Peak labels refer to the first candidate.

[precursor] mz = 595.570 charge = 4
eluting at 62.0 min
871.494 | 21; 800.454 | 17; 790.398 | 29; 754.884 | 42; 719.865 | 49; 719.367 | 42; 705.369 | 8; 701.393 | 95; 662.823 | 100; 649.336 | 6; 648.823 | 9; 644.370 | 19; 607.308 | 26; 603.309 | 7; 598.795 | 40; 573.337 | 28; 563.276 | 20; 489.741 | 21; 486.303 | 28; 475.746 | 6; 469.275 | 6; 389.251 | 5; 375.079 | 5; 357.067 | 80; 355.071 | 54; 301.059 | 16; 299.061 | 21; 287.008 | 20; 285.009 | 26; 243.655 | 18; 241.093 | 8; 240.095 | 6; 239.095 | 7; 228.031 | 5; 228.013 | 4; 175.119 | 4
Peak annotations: 175.12 y1 +R; 389.25 y3 +IT; 486.30 y4 +P; 243.66 y4 2+; 573.34 y5 +S; 644.37 y6 +A; 701.39 y7 +G; 800.45 y8 +V; 871.49 y9 +A; 489.74 b10 2+; 563.28 b11 2+ +F; 598.80 b12 2+ +A; 662.82 b13 2+ +Q; 719.37 b14 2+ +I; 754.88 b15 2+ +A; 790.40 b16 2+ +A; 469.28 y4-NH3; 719.87 b14 2+ isotope
Sequence: LRDADAAAGHFAQIAAVGASPITR
Match confidence: 0.99
Theoretical neutral mass: 2378.2455 Da | Cleavages seen: 13 of 23 | Protein's organism: Caulobacter vibrioides | Observed mass: 2378.251 Da | Residues whose order the peaks leave open: L1-H10, I22-T23

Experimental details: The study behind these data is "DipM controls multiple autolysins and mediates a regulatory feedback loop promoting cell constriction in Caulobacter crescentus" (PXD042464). Species of origin: Caulobacter vibrioides. Experimental condition: strain: NA1000 derivative; material: cells; extract: anti-FLAG co-immunoprecipitation after formaldehyde crosslinking. For digestion, trypsin was used. Instrument and fragmentation method: Q Exactive Plus, HCD.